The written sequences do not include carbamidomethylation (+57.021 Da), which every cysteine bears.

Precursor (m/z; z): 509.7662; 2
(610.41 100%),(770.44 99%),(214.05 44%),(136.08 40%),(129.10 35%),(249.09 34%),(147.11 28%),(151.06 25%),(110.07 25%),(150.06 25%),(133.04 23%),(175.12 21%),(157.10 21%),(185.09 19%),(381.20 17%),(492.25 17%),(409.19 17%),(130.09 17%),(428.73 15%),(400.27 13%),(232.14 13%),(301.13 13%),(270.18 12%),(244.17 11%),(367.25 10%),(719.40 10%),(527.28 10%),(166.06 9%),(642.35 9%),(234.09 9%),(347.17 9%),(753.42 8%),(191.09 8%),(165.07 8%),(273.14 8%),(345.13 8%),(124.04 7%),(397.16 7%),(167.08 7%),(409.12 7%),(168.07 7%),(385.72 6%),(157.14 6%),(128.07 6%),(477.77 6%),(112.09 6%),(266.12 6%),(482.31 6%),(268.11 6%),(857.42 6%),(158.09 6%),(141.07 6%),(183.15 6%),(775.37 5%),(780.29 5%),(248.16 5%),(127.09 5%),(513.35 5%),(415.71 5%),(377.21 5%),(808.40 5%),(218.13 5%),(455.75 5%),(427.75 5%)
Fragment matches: y1 147.11, y2 244.17, y3 400.27, y4 513.35, y5 610.41, y6 770.44, y6++ 385.72, b2 249.09, b3 409.12, b6 775.37, y1-H2O 129.10, y1-NH3 130.09, y6-NH3 753.42, b2-CH4SO 185.09, b3-CH4SO 345.13, parent-CH4SO++ 477.77, internal PIR 367.25, internal CPIR 527.28, R-NH3 immonium 112.09, C(cam) immonium 133.04
Candidate: TM[+15.9949]CPIRPK
Posterior probability: 99%
Modified residues: oxidation on M2
Precursor error: +7.7 ppm
Bond coverage: 6 of 7
Protein match: Uncharacterized protein (101744109, A0A8R1WIC9)
Organism: Bombyx mori
Neutral mass: 1017.518 Da
Residues the ladder does not order: T1-M2

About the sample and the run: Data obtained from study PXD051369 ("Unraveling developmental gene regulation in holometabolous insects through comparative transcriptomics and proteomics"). The sample analysed here came from Bombyx mori. Conditions of this sample: material: whole animal; time: egg, freshly laid (white); stage: egg. The digest was prepared with trypsin. The instrument in this experiment was Orbitrap Exploris 480; ions were fragmented by HCD.